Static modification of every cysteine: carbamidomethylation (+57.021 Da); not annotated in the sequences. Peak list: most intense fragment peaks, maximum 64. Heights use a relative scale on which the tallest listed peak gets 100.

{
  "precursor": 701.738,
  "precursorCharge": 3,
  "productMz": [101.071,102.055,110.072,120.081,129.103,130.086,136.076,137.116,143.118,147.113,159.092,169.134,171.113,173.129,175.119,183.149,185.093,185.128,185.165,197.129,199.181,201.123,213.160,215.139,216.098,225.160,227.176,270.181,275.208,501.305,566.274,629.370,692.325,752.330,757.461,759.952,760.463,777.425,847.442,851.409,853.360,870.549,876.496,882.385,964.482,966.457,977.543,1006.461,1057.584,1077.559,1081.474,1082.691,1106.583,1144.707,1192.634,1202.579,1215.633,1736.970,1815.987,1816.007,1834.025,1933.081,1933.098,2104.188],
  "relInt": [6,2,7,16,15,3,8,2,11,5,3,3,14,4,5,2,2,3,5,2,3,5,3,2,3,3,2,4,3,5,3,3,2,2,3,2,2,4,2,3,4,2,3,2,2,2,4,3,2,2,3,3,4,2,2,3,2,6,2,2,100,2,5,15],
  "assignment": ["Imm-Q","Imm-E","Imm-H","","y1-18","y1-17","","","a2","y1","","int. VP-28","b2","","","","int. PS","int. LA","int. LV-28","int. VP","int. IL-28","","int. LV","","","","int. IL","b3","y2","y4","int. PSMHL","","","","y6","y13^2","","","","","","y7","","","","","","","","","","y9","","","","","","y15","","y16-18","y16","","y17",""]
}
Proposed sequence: GLVPSMHLADVILKQPEKK
Match confidence: confident, 99%
Mods: none; Chemical formula: C95H163N25O26S; Theoretical neutral mass: 2102.1922 Da; Bonds covered: 10 of 18; Protein match: Protein RRP5 homolog (PDCD11, A0A8V0ZNQ3); Position in protein: 511-529; Species: Gallus gallus; Observed mass: 2102.192 Da; Residues the ladder does not order: G1-L2, S5-M6, H7-D10, V11-I12, K14-Q15, P16-E17

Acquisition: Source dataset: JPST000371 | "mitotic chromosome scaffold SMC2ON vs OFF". Derived from Gallus gallus. Experimental condition: material: mitotic chromosome scaffold; silac mix: SMC2 on versus SMC2 off. Protease for the digest: trypsin. Instrument: LTQ Orbitrap Velos.